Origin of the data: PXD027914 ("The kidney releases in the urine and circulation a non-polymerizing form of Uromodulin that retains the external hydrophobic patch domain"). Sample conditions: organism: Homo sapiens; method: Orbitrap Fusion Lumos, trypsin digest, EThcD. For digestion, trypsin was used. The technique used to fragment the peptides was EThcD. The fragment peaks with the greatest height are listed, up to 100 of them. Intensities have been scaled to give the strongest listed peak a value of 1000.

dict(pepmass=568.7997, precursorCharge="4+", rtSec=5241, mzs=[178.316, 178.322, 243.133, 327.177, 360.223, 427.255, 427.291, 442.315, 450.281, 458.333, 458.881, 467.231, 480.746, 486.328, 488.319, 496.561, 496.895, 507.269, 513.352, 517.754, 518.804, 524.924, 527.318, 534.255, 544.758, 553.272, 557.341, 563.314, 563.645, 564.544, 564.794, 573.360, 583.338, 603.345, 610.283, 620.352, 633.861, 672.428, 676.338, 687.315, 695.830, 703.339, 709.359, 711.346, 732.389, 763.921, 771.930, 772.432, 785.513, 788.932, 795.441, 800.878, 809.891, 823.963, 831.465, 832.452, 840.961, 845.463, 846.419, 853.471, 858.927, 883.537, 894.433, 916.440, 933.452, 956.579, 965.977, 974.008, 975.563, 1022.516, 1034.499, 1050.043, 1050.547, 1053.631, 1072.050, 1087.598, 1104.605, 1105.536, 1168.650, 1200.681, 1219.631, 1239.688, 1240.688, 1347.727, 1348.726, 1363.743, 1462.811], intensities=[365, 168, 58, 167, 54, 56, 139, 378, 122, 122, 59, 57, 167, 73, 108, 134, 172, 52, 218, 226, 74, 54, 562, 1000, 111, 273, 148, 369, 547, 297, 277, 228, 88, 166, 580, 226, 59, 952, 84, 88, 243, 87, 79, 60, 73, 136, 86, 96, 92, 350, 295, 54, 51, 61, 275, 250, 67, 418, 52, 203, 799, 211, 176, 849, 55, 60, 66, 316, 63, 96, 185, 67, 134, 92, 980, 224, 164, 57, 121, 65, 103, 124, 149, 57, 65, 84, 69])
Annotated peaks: y4 (458.333), y5 (573.360), y6 (672.428), y7 (785.513), y8++ (450.281), y9 (956.579), y10 (1053.631), y10++ (527.318), y15++ (771.930), z4 (442.315), z5 (557.341), z8 (883.537), z11 (1168.650), z12 (1239.688), z12++ (620.352), z15++ (763.921), z16++ (832.452), z19++ (974.008), b11++ (544.758), b14++ (687.315), b15+++ (496.561), b16++ (800.878), b16+++ (534.255), b20+++ (676.338), b21+++ (709.359), c3 (327.177), c5 (553.272), c8 (846.419), c9 (933.452), c9++ (467.231), c10 (1034.499), c10++ (517.754), c11 (1105.536), c14++ (695.830), c17++ (858.927), c19++ (965.977), c20++ (1022.516), c21++ (1072.050), y10-NH3++ (518.804), z12+H (1240.688), parent-NH3++++ (564.544), internal IVDV (427.255), b15+++ isotope (496.895), parent-NH3++++ isotope (564.794), y15++ isotope (772.432)
Top hit: HATEPGHVSTAMPGNIVDVLVK
How sure: almost certain, 99%
Modified residues: none
Mass error: +0.7 ppm
Bonds covered: 18 of 21
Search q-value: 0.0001
Neutral mass: 2271.170 Da
Stretches of unproven order: H1-T3, E4-P5